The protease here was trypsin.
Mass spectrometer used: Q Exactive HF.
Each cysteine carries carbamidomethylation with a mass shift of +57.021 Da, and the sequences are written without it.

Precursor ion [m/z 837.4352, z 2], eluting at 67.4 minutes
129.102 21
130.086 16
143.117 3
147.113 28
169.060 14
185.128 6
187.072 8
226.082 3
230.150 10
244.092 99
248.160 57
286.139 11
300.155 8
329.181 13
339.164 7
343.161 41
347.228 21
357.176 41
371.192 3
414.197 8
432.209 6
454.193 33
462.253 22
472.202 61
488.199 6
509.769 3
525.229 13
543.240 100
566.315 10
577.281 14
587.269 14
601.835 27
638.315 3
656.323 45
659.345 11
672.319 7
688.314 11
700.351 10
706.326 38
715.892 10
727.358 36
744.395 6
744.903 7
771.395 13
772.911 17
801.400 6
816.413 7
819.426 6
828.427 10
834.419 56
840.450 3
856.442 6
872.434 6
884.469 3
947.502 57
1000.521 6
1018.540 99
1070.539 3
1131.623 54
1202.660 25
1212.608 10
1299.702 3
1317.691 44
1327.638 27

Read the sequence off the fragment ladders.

For precursor m/z 837.4352 and charge 2+: neutral mass 1672.856 Da.

The y series is read from the C-terminus and starts from water plus a proton (19.018):
y1 147.113: +128.095 = K
y2 248.160: +101.047 = T
y3 347.228: +99.068 = V
y4 462.253: +115.025 = D
y5 577.281: +115.028 = D
y6 706.326: +129.045 = E
y7 834.419: +128.093 = K
y8 947.502: +113.083 = L/I
y9 1018.540: +71.038 = A
y10 1131.623: +113.083 = L/I
y11 1202.660: +71.037 = A
y12 1317.691: +115.031 = D
Intact peptide (MH+) less the final y ion: 356.17 = residues left unassigned

With a proton (1.007) as the starting point, the b ladder from the N-terminus reads:
b ion 187.072: +186.065 = maybe W, or A + D, or E + G; order not shown
b ion 244.092: +57.020 = G
b ion 357.176: +113.084 = L/I
b ion 472.202: +115.026 = D
b ion 543.240: +71.038 = A
b ion 656.323: +113.083 = L/I
b ion 727.358: +71.035 = A
b ion 840.450: +113.092 = L/I
b ion 1212.608: +372.158 = a gap consistent with W + W
b ion 1327.638: +115.030 = D
Delta mass, final b ion to full peptide (MH+ minus water): 328.21 = residues left unassigned

These singly charged ions give only part of the sequence: <gap 186.065>GLDALALKEDDVTK. Mass does not tell L from I, so L stands for either.

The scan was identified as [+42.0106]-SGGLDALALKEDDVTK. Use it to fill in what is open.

[+42.0106]-SG weighs 186.064, for the gap of 186.065.
Total: 1672.852 Da calculated, 1672.856 Da from the precursor.

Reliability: 0.99
Identified fragments: [(147.113, "y1"), (248.160, "y2"), (347.228, "y3"), (462.253, "y4"), (577.281, "y5"), (706.326, "y6"), (834.419, "y7"), (947.502, "y8"), (1018.540, "y9"), (509.769, "y9(2+)"), (1131.623, "y10"), (566.315, "y10(2+)"), (1202.660, "y11"), (601.835, "y11(2+)"), (1317.691, "y12"), (659.345, "y12(2+)"), (715.892, "y13(2+)"), (744.395, "y14(2+)"), (772.911, "y15(2+)"), (187.072, "b2"), (244.092, "b3"), (357.176, "b4"), (472.202, "b5"), (543.240, "b6"), (656.323, "b7"), (727.358, "b8"), (840.450, "b9"), (1212.608, "b12"), (1327.638, "b13"), (129.102, "y1-H2O"), (130.086, "y1-NH3"), (230.150, "y2-H2O"), (688.314, "y6-H2O"), (816.413, "y7-H2O"), (1000.521, "y9-H2O"), (169.060, "b2-H2O"), (226.082, "b3-H2O"), (339.164, "b4-H2O"), (454.193, "b5-H2O"), (525.229, "b6-H2O"), (638.315, "b7-H2O"), (329.181, "a4"), (828.427, "prec-H2O(2+)"), (185.128, "AL internal"), (286.139, "GLD internal"), (300.155, "LDA internal"), (343.161, "GGLD internal"), (371.192, "DALA internal"), (488.199, "KEDD internal"), (744.903, "y14(2+)+i")]